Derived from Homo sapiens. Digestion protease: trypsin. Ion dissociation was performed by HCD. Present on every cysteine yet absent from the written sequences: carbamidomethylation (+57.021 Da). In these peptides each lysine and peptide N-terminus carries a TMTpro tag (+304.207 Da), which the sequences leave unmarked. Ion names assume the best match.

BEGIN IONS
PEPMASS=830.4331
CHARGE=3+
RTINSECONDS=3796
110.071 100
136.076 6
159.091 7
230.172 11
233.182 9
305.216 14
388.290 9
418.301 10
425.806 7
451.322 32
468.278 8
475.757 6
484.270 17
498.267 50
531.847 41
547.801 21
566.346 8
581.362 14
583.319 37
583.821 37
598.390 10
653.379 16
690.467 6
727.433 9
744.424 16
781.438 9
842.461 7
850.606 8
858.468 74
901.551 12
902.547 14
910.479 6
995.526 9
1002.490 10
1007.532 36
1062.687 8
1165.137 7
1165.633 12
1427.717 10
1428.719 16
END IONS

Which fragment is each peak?
110.071 (imm H); 136.076 (imm Y); 159.091 (imm W); 305.216 (whole tag); 451.322 (y1); 468.278 (b1); 498.267 (b5^2+); 547.801 (b6^2+); 566.346 (y2); 581.362 (b2); 583.319 (b7^2+); 583.821 (b7^2+ 13C); 653.379 (y3); 744.424 (b3); 781.438 (y4); 858.468 (b4); 910.479 (y5); 995.526 (b5); 1007.532 (y6); 1165.633 (b7)

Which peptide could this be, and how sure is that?
1. YLYNHVAMWPEQSDK | 99%

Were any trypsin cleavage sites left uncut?
None present.

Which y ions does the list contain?
y1, y2, y3, y4, y5 and y6.